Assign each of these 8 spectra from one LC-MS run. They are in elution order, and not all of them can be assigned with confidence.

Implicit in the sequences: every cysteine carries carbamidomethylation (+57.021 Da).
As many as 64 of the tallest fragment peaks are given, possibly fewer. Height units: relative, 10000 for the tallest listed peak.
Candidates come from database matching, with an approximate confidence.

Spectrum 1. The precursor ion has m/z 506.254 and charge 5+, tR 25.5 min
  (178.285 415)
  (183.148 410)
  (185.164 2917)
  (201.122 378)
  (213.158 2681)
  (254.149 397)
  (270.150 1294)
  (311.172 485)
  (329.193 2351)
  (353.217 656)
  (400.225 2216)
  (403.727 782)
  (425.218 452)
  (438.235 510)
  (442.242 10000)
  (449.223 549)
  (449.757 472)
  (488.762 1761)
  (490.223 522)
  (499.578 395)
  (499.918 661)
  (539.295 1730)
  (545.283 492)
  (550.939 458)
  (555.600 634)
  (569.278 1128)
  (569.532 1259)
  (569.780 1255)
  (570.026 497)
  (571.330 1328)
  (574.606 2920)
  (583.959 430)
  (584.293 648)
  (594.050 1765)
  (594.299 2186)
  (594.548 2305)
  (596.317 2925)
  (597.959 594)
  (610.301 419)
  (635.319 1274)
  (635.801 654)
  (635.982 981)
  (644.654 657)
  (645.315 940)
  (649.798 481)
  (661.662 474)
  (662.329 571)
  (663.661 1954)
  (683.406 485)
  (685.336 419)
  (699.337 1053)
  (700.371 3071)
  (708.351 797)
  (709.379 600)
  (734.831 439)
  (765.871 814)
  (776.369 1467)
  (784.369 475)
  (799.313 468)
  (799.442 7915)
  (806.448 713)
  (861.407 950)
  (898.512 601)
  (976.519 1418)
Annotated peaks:
| m/z | ion |
|---|---|
| 442.242 | y4 |
| 596.317 | y6 |
| 574.606 | b19^3 |
| 329.193 | y3 |
| 663.661 | b22^3 |
| 488.762 | y10^2 |
| 539.295 | y5 |
| 776.369 | b17^2 |
| 976.519 | y10 |
| 270.150 | y5^2 |
| 699.337 | b16-NH3^2 |
| 861.407 | b19^2 |
| 765.871 | y16^2 |
| 708.351 | y15^2 |
| 403.727 | y8^2 |
| 806.448 | y8 |
| 644.654 | b21^3 |
| 635.801 | b14^2 |
| 584.293 | b7-H2O |
| 555.600 | b18^3 |
| 438.235 | internal P(ox)GPIG |
| 545.283 | b6 |
| 311.172 | b4 |
| 661.662 | y21^3 |
| 425.218 | y4-NH3 |
| 610.301 | y19^3 |
| 254.149 | b3 |
Candidates: {"GPVGPHGPP(ox)GKDGTSGHP(ox)GPIGPP(ox)GPR": "70%"}

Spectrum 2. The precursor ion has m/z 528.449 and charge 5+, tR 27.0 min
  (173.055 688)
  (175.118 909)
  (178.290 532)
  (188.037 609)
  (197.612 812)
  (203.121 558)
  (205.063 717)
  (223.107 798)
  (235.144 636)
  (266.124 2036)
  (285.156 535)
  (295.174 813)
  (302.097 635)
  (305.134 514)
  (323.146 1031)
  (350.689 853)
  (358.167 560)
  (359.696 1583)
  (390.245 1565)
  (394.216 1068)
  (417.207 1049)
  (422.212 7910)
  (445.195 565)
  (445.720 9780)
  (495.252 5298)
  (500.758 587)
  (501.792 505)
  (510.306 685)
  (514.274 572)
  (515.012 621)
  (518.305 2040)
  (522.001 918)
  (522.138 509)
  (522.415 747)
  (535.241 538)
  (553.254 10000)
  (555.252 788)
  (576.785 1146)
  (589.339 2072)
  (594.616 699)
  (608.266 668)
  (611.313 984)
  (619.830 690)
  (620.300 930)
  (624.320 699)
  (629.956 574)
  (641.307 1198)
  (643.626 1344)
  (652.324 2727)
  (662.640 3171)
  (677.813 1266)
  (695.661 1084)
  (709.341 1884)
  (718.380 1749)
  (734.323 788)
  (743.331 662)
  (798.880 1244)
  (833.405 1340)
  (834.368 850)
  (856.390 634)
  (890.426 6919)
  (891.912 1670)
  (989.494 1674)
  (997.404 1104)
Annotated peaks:
| m/z | ion |
|---|---|
| 553.254 | b5 |
| 445.720 | y8^2 |
| 422.212 | b4 |
| 890.426 | y8 |
| 495.252 | y9^2 |
| 662.640 | y17^3 |
| 652.324 | b6 |
| 589.339 | y5 |
| 518.305 | y4 |
| 266.124 | b2 |
| 709.341 | b7 |
| 718.380 | y6 |
| 989.494 | y9 |
| 359.696 | y6^2 |
| 390.245 | y3 |
| 643.626 | y16^3 |
| 833.405 | y7 |
| 677.813 | y12^2 |
| 798.880 | y13^2 |
| 576.785 | y10^2 |
| 695.661 | y18^3 |
| 394.216 | a4 |
| 417.207 | y7^2 |
| 323.146 | b3 |
| 620.300 | y11^2 |
| 175.118 | y1 |
| 350.689 | y6-H2O^2 |
| 295.174 | y5^2 |
| 734.323 | b13-H2O^2 |
| 205.063 | internal GM(ox) |
| 594.616 | y15^3 |
| 173.055 | internal GD |
| 608.266 | internal K(gg)DSY |
| 743.331 | b13^2 |
| 302.097 | internal GDE |
| 856.390 | b8 |
| 535.241 | b5-H2O |
| 285.156 | internal QGV |
| 305.134 | b3-H2O |
Candidates: {"HQGVMVGM(ox)GQK(gg)DSYVGDEAQSKR isolated at M+1": "98%"}
Calculated mass: 2636.2071 Da
Matched intensity: 81%
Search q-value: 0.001

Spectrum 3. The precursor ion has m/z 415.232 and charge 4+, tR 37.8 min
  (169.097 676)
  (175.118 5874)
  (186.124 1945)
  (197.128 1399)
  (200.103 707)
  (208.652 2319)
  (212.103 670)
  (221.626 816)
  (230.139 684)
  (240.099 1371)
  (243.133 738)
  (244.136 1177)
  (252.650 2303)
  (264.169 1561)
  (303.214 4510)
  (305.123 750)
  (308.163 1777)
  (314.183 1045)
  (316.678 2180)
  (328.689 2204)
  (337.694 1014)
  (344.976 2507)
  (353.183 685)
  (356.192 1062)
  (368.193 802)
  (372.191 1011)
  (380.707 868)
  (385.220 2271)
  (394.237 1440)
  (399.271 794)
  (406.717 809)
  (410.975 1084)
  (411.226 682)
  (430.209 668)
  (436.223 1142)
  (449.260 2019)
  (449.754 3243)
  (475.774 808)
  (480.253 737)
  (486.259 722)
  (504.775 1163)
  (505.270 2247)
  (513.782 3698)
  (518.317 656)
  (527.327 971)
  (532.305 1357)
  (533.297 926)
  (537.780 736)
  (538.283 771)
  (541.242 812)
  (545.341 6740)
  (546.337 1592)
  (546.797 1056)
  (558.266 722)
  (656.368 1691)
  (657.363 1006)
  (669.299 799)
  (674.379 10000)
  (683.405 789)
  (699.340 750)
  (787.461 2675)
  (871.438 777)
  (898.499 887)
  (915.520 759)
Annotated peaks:
| m/z | ion |
|---|---|
| 674.379 | y5 |
| 545.341 | y4 |
| 175.118 | y1 |
| 303.214 | y2 |
| 513.782 | y8-NH3^2 |
| 449.754 | y7-NH3^2 |
| 787.461 | y6 |
| 208.652 | y3^2 |
| 385.220 | b4 |
| 328.689 | y5-H2O^2 |
| 449.260 | y7-H2O^2 |
| 186.124 | b2 |
| 308.163 | b6^2 |
| 656.368 | y5-H2O |
| 264.169 | y4-H2O^2 |
| 394.237 | y6^2 |
| 436.223 | b8^2 |
| 410.975 | prec-NH3^4 |
| 314.183 | b3 |
| 337.694 | y5^2 |
| 372.191 | b7^2 |
| 657.363 | y5-NH3 |
| 527.327 | y4-H2O |
| 898.499 | y7-NH3 |
| 368.193 | b4-NH3 |
| 399.271 | y3-NH3 |
| 871.438 | b8 |
| 915.520 | y7 |
| 243.133 | internal IE |
| 200.103 | internal QA |
| 411.226 | prec-NH3^4 iso1 |
| 169.097 | b2-NH3 |
| 212.103 | internal T(-h2o)Q |
| 430.209 | internal QAFT(-h2o) |
Candidates: {"GKQAFT(-h2o)QQIEELKR": "85%"}
Calculated mass: 1656.8948 Da
Matched intensity: 68%
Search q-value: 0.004

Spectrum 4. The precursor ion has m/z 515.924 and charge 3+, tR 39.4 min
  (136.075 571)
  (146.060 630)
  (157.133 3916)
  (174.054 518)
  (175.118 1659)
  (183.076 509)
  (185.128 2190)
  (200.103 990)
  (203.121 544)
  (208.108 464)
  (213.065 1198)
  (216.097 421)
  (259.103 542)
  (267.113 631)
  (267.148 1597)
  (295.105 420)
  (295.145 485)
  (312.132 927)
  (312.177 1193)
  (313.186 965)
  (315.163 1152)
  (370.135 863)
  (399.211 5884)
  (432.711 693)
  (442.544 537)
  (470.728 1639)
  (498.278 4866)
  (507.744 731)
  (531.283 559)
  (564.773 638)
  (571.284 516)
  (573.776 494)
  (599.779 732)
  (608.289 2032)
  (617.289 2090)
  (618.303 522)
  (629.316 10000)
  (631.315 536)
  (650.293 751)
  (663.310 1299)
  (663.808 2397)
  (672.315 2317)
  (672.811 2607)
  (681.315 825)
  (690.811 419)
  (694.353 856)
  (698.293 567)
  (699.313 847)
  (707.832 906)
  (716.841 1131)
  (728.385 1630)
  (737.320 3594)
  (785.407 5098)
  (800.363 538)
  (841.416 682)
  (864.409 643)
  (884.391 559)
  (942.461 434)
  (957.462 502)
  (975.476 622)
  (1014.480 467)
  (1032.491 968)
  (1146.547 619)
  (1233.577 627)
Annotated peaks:
| m/z | ion |
|---|---|
| 629.316 | y5 |
| 399.211 | y3 |
| 785.407 | y7 |
| 498.278 | y4 |
| 157.133 | a2 |
| 672.811 | y12-NH3^2 |
| 672.315 | y12-H2O^2 |
| 185.128 | b2 |
| 617.289 | y11^2 |
| 608.289 | y11-H2O^2 |
| 175.118 | y1 |
| 728.385 | y6 |
| 312.177 | y2 |
| 315.163 | y5^2 |
| 716.841 | y13^2 |
| 200.103 | internal AQ |
| 1032.491 | y9 |
| 313.186 | b3 |
| 707.832 | y13-H2O^2 |
| 681.315 | y12^2 |
| 507.744 | y9-H2O^2 |
| 564.773 | y10-H2O^2 |
| 1233.577 | y11 |
| 975.476 | y8 |
| 1146.547 | y10 |
| 259.103 | internal SNG |
| 800.363 | b8-H2O |
| 571.284 | b6 |
| 957.462 | y8-H2O |
| 573.776 | y10^2 |
| 1014.480 | y9-H2O |
| 216.097 | internal QS |
Candidates: {"LAQSNGW(kyn)GVMVSHR": "90%"}
Calculated mass: 1544.7518 Da
Matched intensity: 68%
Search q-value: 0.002

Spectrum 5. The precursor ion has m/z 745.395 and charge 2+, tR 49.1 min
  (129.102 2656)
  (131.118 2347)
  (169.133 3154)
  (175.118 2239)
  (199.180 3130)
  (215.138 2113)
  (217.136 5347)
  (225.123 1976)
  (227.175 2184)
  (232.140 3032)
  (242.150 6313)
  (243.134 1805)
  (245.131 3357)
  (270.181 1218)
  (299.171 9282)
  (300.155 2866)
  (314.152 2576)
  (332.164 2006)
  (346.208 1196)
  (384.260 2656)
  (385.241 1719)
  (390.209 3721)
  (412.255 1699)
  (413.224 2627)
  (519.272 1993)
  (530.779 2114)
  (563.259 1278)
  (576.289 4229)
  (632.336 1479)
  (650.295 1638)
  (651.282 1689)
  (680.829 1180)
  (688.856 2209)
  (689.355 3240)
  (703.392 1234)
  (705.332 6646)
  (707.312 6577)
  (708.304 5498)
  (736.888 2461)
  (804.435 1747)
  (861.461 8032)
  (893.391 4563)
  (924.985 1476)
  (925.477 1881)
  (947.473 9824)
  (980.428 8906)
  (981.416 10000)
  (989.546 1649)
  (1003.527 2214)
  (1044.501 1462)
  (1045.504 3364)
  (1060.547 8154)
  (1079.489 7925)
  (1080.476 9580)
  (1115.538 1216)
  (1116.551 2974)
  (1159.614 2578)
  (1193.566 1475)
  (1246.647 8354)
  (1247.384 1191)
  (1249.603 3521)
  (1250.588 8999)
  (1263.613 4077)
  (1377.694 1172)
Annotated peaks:
| m/z | ion |
|---|---|
| 861.461 | y8 |
| 689.355 | y13^2 iso1 |
| 736.888 | prec-NH3^2 |
| 175.118 | y1 |
| 688.856 | y13^2 |
| 215.138 | b2 |
| 519.272 | y4 |
| 804.435 | y7 |
| 989.546 | y9 |
| 703.392 | y6 |
Candidates: {"ITGDNKGTAIAICR": "90%"}
Calculated mass: 1488.7719 Da
Matched intensity: 12%
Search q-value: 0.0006

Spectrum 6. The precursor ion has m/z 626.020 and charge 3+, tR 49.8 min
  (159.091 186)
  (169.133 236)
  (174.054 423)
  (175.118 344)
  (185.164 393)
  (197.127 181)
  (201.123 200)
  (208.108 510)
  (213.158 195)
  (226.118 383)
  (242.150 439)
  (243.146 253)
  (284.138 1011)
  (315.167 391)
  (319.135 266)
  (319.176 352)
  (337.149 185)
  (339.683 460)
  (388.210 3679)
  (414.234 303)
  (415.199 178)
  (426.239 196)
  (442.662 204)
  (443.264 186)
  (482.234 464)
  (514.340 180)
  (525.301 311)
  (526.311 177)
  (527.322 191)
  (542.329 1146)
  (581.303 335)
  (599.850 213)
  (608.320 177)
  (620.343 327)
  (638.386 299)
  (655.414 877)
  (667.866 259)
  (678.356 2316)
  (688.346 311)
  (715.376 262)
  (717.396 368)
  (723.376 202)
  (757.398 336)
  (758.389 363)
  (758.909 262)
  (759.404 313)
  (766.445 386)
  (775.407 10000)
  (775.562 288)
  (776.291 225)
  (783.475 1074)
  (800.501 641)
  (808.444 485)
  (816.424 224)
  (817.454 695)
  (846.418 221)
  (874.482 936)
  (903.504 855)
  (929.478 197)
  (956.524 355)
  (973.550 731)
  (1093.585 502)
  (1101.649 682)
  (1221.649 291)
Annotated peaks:
| m/z | ion |
|---|---|
| 775.407 | y7 |
| 388.210 | y7^2 |
| 678.356 | y6 |
| 542.329 | b5 |
| 783.475 | b7 |
| 874.482 | y15^2 |
| 655.414 | b6 |
| 903.504 | y8 |
| 973.550 | b8 |
| 817.454 | y14^2 |
| 1101.649 | b9 |
| 1093.585 | y9 |
| 808.444 | y14-H2O^2 |
| 482.234 | y4 |
| 339.683 | y6^2 |
| 242.150 | internal LQ |
| 185.164 | internal LV-CO |
| 315.167 | internal NSL |
| 766.445 | b7-NH3 |
| 226.118 | b2-NH3 |
| 717.396 | y12^2 |
| 758.389 | y7-NH3 |
| 956.524 | b8-NH3 |
| 319.176 | y3 |
| 175.118 | y1 |
| 757.398 | y7-H2O |
| 581.303 | y5 |
| 620.343 | prec-NH3^3 |
| 525.301 | b5-NH3 |
| 414.234 | internal NSLV |
| 638.386 | b6-NH3 |
| 1221.649 | y10 |
| 667.866 | y11^2 |
| 243.146 | b2 |
| 169.133 | internal PV-CO |
| 599.850 | b10^2 |
| 201.123 | internal SL |
| 426.239 | b4-NH3 |
| 213.158 | internal LV |
| 159.091 | W immonium |
| 443.264 | b4 |
| 197.127 | internal PV |
| 514.340 | a5 |
Candidates: {"KNSLVLQW(kyn)KPPVYSGR": "90%"}
Calculated mass: 1875.0367 Da
Matched intensity: 84%
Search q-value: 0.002

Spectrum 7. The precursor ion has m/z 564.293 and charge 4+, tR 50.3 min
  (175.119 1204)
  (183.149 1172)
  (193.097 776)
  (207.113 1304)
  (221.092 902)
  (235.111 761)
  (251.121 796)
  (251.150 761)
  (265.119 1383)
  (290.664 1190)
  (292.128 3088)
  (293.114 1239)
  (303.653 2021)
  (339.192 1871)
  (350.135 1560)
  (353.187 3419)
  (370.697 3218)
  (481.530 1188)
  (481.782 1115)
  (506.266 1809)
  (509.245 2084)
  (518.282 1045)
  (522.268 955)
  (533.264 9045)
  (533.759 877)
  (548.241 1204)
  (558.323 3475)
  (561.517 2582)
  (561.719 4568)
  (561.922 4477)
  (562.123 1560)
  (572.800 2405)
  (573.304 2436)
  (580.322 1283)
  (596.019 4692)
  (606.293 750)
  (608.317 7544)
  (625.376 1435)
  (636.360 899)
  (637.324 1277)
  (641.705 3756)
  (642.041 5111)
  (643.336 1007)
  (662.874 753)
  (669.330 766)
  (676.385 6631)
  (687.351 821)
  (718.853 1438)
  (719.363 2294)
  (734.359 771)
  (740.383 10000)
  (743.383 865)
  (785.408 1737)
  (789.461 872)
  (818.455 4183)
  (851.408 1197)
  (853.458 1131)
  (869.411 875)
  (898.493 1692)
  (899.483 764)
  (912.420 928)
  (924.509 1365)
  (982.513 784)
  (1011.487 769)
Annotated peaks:
| m/z | ion |
|---|---|
| 740.383 | y6 |
| 608.317 | b6 |
| 676.385 | y6-CH4SO |
| 818.455 | b8 |
| 353.187 | b7^2 |
| 370.697 | y6^2 |
| 292.128 | internal GYA |
| 573.304 | y10^2 iso1 |
| 572.800 | y10^2 |
| 509.245 | b5 |
| 506.266 | y4 |
| 350.135 | internal YEG |
| 718.853 | y12^2 |
| 924.509 | y8 |
| 580.322 | a6 |
| 637.324 | y11^2 |
| 175.119 | y1 |
| 853.458 | y7 |
| 643.336 | y5 |
| 687.351 | b7-H2O |
Candidates: {"GVTHNVPIYEGYALPHAIM(ox)R": "98%"}
Calculated mass: 2253.1365 Da
Matched intensity: 43%
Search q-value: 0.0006

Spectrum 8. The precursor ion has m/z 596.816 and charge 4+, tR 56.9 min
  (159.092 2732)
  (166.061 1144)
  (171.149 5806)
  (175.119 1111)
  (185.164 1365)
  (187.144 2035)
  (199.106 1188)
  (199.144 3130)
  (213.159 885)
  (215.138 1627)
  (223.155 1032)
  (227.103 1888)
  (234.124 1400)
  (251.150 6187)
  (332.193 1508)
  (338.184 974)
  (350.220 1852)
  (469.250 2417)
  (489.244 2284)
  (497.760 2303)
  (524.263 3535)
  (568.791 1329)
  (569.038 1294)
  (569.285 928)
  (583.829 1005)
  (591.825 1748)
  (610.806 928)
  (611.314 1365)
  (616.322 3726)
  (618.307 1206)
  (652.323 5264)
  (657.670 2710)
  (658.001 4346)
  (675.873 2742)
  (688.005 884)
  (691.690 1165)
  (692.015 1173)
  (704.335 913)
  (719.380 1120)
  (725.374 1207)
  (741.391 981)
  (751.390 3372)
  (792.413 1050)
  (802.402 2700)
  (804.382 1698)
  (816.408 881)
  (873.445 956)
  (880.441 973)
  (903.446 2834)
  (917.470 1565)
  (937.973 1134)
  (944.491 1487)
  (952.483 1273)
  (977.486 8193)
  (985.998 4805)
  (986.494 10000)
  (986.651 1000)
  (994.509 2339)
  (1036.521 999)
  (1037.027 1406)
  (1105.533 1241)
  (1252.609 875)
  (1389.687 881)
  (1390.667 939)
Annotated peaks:
| m/z | ion |
|---|---|
| 986.494 | y14^2 iso1 |
| 977.486 | y7 |
| 171.149 | a2 |
| 652.323 | y4 |
| 985.998 | y14^2 |
| 658.001 | y14^3 iso1 |
| 524.263 | y3 |
| 751.390 | y5 |
| 199.144 | b2 |
| 159.092 | W immonium |
| 657.670 | y14^3 |
| 489.244 | y7^2 |
| 1037.027 | y15^2 iso1 |
| 1105.533 | y8 |
| 618.307 | y9-NH3^2 |
| 719.380 | internal PEIK(gg)H |
| 175.119 | y1 |
| 1036.521 | y15^2 |
| 338.184 | y2 |
| 880.441 | y6 |
| 816.408 | y11^2 |
| 1389.687 | y10 |
| 1252.609 | y9 |
Candidates: {"VVITPEIK(gg)HFQPEVQWYR isolated at M+1": "70%", "VVITPEIK(gg)HFQ(deam)PEVQWYR": "15%"}
A deamidated peptide is hard to tell from a heavier isotope of the unmodified one.

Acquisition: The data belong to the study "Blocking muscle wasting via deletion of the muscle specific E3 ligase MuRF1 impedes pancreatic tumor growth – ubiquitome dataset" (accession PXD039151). The sample is from Mus musculus. Experimental condition: material: tibialis anterior muscle (pooled); extract: diGly (K-ε-GG) ubiquitin remnant peptide enrichment. Proteolysis: trypsin. Fragmentation was carried out by HCD, with Orbitrap Fusion Lumos as the instrument.